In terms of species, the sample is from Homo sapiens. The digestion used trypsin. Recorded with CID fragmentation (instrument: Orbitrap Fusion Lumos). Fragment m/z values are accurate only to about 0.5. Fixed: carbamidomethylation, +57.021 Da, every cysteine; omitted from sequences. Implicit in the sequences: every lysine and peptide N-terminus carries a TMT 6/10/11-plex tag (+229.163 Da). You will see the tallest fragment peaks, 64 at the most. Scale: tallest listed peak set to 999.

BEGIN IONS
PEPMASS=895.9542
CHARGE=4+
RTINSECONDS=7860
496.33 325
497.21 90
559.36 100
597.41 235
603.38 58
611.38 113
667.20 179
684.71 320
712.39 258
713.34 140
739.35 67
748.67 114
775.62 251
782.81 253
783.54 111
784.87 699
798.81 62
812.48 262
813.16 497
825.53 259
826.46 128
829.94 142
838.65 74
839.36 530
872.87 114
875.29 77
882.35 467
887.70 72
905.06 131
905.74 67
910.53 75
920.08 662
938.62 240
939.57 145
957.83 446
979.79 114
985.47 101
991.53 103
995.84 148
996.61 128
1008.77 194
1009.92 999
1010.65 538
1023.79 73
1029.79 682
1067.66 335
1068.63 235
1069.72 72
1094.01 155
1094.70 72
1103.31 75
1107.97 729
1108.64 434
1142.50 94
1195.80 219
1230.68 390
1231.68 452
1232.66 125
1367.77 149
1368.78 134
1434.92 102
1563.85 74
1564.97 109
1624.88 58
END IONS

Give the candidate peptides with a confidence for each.
AEETRYPQQYQPSPLPVHYELLTDGYTR, probability 99%

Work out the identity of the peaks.
496.33 (y4), 611.38 (y5), 712.39 (y6), 825.53 (y7), 938.62 (y8), 1067.66 (y9), 1230.68 (y10), 1367.77 (y11), 684.71 (y11²⁺), 1563.85 (y13), 839.36 (y14²⁺), 887.70 (y15²⁺), 979.79 (y17²⁺), 559.36 (b3), 667.20 (b9²⁺), 748.67 (b10²⁺), 812.48 (b11²⁺), 1009.92 (b15²⁺), 1107.97 (b17²⁺), 784.87 (b18³⁺), 497.21 (y4 13C), 713.34 (y6 13C), 826.46 (y7 13C), 939.57 (y8 13C), 1068.63 (y9 13C), 1368.78 (y11 13C)

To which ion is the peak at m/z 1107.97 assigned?
The peak at m/z 1107.97 is assigned to b17²⁺, which represents the first 17 residues (AEETRYPQQYQPSPLPV), charge 2+.

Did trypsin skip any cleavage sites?
1 missed: after R5.

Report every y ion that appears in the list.
y4, y5, y6, y7, y8, y9, y10, y11, y13, y14, y15 and y17.

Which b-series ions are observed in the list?
b3, b9, b10, b11, b15, b17 and b18.